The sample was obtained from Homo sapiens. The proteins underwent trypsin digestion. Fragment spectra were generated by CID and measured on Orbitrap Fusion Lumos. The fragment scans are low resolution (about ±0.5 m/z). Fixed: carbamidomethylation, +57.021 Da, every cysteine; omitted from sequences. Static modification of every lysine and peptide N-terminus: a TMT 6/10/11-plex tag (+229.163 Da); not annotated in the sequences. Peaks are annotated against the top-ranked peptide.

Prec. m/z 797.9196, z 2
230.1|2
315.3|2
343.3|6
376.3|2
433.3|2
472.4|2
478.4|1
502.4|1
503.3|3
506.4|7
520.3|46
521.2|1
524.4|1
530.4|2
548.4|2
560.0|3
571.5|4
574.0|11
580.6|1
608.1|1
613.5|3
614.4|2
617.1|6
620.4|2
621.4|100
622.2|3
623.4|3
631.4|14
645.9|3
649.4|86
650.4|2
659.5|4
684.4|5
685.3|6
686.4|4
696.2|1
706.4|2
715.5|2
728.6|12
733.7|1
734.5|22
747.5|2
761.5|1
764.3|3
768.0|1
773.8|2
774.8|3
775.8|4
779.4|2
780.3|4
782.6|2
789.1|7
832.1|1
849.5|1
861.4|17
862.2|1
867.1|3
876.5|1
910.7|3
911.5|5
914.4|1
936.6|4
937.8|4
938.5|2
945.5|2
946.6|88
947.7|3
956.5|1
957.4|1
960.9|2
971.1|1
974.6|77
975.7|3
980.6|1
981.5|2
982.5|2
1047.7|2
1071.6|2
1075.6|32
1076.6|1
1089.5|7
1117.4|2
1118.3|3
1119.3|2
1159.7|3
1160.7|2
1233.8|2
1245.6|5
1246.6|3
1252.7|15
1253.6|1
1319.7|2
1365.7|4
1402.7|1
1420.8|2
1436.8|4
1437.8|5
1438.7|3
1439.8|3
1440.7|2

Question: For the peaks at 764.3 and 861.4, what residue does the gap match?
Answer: A gap of 97.1 fits proline (P), residue mass 97.1.

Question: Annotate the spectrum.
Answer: y4 at 520.3 | y5 at 649.4 | y6 at 764.3 | y7 at 861.4 | y8 at 974.6 | y9 at 1089.5 | y10 at 1252.7 | b1 at 343.3 | b2 at 506.4 | b3 at 621.4 | b4 at 734.5 | b6 at 946.6 | b7 at 1075.6 | b9 at 1319.7 | b10 at 1420.8 | y4-NH3 at 503.3 | y5-H2O at 631.4 | a1 at 315.3 | a4 at 706.4 | precursor-H2O(2+) at 789.1 | y4 M+1 at 521.2 | b3 M+1 at 622.2 | y5 M+1 at 650.4 | b6 M+1 at 947.7 | y8 M+1 at 975.7 | b7 M+1 at 1076.6 | y10 M+1 at 1253.6

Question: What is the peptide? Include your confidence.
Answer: {"LYDLPDEPFTR": "very high, 99%"}

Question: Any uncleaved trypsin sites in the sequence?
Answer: No, none.

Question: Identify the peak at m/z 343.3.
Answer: m/z 343.3 is assigned as b1, that is, the first residue (L), charge 1+.